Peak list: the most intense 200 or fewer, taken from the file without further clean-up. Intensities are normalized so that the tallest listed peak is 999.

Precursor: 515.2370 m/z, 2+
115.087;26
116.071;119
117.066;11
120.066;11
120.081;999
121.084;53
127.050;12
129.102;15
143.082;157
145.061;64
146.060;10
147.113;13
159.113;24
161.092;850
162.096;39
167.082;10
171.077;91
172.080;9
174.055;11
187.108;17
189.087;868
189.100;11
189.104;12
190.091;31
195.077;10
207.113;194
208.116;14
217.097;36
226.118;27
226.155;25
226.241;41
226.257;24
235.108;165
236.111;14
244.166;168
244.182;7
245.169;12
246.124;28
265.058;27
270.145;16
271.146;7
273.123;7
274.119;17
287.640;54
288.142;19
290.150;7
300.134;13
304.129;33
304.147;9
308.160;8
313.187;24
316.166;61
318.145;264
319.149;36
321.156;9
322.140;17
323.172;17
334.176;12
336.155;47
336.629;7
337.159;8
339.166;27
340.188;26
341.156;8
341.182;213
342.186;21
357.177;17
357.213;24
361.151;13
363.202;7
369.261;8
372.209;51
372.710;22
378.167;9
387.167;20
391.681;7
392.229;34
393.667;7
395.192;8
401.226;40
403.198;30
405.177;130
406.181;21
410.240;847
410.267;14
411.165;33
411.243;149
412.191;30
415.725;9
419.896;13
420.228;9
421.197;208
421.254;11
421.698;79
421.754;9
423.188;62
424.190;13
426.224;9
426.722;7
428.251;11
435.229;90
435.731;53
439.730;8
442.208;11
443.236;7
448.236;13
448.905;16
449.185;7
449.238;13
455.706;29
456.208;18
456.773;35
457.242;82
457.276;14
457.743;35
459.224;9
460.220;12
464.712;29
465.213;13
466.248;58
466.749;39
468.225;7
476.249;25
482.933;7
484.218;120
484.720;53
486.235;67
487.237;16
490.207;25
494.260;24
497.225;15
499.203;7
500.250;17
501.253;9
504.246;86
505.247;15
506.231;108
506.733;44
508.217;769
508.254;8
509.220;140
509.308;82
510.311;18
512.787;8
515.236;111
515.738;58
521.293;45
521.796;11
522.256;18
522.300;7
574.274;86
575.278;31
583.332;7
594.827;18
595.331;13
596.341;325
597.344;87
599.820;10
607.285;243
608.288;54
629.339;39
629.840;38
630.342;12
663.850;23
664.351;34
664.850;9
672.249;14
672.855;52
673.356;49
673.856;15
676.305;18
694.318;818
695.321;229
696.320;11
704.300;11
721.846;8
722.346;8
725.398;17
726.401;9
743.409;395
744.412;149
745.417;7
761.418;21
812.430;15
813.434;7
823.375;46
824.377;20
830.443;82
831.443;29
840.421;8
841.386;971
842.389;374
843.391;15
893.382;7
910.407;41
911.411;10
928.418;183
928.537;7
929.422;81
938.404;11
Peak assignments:
* 147.113 = y1
* 244.166 = y2
* 411.165 = y3
* 508.217 = y4
* 607.285 = y5
* 304.147 = y5++
* 694.318 = y6
* 841.386 = y7
* 421.197 = y7++
* 928.418 = y8
* 464.712 = y8++
* 189.087 = b2
* 336.155 = b3
* 423.188 = b4
* 522.256 = b5
* 129.102 = y1-H2O
* 226.155 = y2-H2O
* 313.187 = y3-H3PO4
* 410.240 = y4-H3PO4
* 490.207 = y4-H2O
* 509.308 = y5-H3PO4
* 596.341 = y6-H3PO4
* 676.305 = y6-H2O
* 743.409 = y7-H3PO4
* 823.375 = y7-H2O
* 372.209 = y7-H3PO4++
* 412.191 = y7-H2O++
* 830.443 = y8-H3PO4
* 910.407 = y8-H2O
* 415.725 = y8-H3PO4++
* 455.706 = y8-H2O++
* 171.077 = b2-H2O
* 318.145 = b3-H2O
* 405.177 = b4-H2O
* 504.246 = b5-H2O
* 161.092 = a2
* 308.160 = a3
* 395.192 = a4
* 494.260 = a5
* 466.248 = precursor-H3PO4++
* 506.231 = precursor-H2O++
* 515.236 = precursor++
* 159.113 = SV-CO internal
* 187.108 = SV internal
* 207.113 = SF-CO internal
* 217.097 = SF-H2O internal
* 235.108 = SF internal
* 265.058 = PS[+79.9663] internal
* 304.129 = SFS-H2O internal
* 316.166 = FSV-H2O internal
* 322.140 = SFS internal
* 334.176 = FSV internal
* 120.081 = F immonium
* 121.084 = F immonium iso1
* 162.096 = a2 iso1
* 172.080 = b2-H2O iso1
* 190.091 = b2 iso1
* 208.116 = SF-CO internal iso1
* 236.111 = SF internal iso1
* 245.169 = y2 iso1
* 319.149 = b3-H2O iso1
* 337.159 = b3 iso1
* 372.710 = y7-H3PO4++ iso1
* 406.181 = b4-H2O iso1
* 411.243 = y4-H3PO4 iso1
* 421.698 = y7++ iso1
* 424.190 = b4 iso1
* 456.208 = y8-H2O++ iso1
* 465.213 = y8++ iso1
* 466.749 = precursor-H3PO4++ iso1
* 505.247 = b5-H2O iso1
* 506.733 = precursor-H2O++ iso1
* 509.220 = y4 iso1
* 510.311 = y5-H3PO4 iso1
* 515.738 = precursor++ iso1
* 597.344 = y6-H3PO4 iso1
* 608.288 = y5 iso1
* 695.321 = y6 iso1
* 696.320 = y6 iso2
* 744.412 = y7-H3PO4 iso1
* 745.417 = y7-H3PO4 iso2
* 824.377 = y7-H2O iso1
* 831.443 = y8-H3PO4 iso1
* 842.389 = y7 iso1
* 843.391 = y7 iso2
* 911.411 = y8-H2O iso1
* 929.422 = y8 iso1
Candidates, best first:
1. TSFSVPS[+79.9663]PK 99%
Calculated monoisotopic mass: 1028.4580 Da
Precursor mass error: +1.4 ppm
Share of listed intensity explained: 81%
Residues whose order the peaks leave open: none

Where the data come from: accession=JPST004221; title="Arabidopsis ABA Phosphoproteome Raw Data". Origin (species): Arabidopsis thaliana. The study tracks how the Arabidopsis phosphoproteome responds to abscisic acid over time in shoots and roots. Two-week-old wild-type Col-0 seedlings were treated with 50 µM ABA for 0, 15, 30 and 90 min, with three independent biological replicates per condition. Experimental condition: strain: Col-0; genotype: wild type; material: shoot; treatment: abscisic acid (ABA); dose: 50 µM; time: 90 min; extract: phosphopeptide enrichment (HAMMOC). Proteins were proteolysed with trypsin. MS instrument: Q Exactive | fragmentation: HCD.